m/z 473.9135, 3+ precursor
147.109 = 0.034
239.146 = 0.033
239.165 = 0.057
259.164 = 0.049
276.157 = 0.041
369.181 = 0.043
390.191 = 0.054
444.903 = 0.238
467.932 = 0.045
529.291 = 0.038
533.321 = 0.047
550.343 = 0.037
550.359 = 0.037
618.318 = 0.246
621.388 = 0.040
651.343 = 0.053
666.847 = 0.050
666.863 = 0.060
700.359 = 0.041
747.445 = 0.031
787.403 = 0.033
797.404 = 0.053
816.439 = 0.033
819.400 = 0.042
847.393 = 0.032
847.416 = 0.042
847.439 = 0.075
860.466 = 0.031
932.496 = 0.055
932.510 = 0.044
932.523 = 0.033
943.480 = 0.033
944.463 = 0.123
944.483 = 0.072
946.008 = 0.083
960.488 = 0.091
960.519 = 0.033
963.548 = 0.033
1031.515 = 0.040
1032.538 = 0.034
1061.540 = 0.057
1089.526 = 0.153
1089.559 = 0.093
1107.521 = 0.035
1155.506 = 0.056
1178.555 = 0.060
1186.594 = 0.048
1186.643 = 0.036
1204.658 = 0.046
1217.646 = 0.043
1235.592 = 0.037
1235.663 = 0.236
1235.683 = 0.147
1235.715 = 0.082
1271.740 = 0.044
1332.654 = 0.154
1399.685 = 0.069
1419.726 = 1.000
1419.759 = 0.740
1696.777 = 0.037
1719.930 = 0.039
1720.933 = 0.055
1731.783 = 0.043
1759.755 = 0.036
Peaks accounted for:
1419.726  prec
618.318  y11^2
444.903  y12^3
1235.663  y11
1332.654  y12
651.343  y5
666.847  y12^2
1217.646  y11-18
276.157  y2
1031.515  b10
147.109  y1
963.548  y8
ID: SPGSQGVRDFIEK (confidence 0.85) / another sequence or form (confidence 0.15)
Modifications: none | Formula: C61H98N18O21 | Calculated mass: 1418.7154 Da | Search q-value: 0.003

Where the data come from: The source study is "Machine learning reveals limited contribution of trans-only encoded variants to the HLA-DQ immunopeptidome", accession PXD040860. The biological material was derived from Homo sapiens. The samples were not digested with a protease. Spectra were acquired on TripleTOF 5600.